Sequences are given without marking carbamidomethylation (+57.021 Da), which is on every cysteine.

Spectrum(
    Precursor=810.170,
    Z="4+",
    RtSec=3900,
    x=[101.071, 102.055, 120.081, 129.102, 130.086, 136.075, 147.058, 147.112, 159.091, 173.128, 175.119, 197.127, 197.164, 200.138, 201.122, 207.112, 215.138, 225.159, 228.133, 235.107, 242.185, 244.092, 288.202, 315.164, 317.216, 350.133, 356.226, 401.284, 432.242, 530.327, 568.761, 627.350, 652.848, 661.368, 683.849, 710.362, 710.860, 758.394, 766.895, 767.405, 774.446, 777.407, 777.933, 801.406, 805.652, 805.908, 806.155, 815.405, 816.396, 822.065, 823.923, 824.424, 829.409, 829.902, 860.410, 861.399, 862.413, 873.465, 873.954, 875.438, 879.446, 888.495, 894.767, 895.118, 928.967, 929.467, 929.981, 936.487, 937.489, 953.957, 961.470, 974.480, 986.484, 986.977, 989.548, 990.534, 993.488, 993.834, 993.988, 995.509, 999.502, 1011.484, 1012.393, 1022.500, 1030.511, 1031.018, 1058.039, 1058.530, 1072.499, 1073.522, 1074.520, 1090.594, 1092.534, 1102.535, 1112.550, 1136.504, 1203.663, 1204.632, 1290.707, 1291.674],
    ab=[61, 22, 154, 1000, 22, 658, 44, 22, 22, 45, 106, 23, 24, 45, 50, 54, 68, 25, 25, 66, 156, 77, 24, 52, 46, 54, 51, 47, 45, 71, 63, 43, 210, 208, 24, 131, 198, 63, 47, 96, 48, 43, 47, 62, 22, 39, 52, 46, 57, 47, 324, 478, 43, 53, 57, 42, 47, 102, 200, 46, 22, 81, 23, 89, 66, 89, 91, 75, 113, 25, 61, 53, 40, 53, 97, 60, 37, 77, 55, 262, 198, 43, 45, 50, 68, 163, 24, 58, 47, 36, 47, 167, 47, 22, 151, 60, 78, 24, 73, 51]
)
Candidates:
1. LKNSLFEYQKN[Deamidated]NKDSHSLTTNIMEILR 90%
2. LKNSLFEYQKNN[Deamidated]KDSHSLTTNIMEILR 5%
PTMs: deamidation on N11; Elemental formula: C141H229N39O46S; Calculated monoisotopic mass: 3236.6500 Da; Share of listed intensity explained: 36%; Protein: Fibrinogen alpha chain (FGA, P02671); Protein positions: 88-114; Order taken from the database: L1-K2, S4-L5, F6-Y8, S15-H16
Fragment assignments (best match): y1 = 175.119, y2 = 288.202, y3 = 401.284, y4 = 530.327, y5 = 661.368, y6 = 774.446, y7 = 888.495, y8 = 989.548, y9 = 1090.594, y10 = 1203.663, y11 = 1290.707, y14^2+ = 815.405, y15^2+ = 879.446, y16^2+ = 936.487, y17^2+ = 993.988, y18^2+ = 1058.039, y22^3+ = 894.767, y24^3+ = 961.470, y25^3+ = 999.502, b2 = 242.185, b3 = 356.226, b8 = 995.509, b11^2+ = 683.849, b14^2+ = 862.413, b16^2+ = 974.480, b18^2+ = 1074.520, b21^3+ = 822.065, b2-17 = 225.159, prec-18^4+ = 805.652, prec-17^4+ = 805.908, int NSL = 315.164, Q immonium = 101.071, E immonium = 102.055, F immonium = 120.081, Y immonium = 136.075, prec-17^4+ 13C = 806.155

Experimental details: Species of origin: Homo sapiens. Recorded for this sample: material: ejaculated spermatozoa. Enzyme: trypsin. Fragmentation by HCD.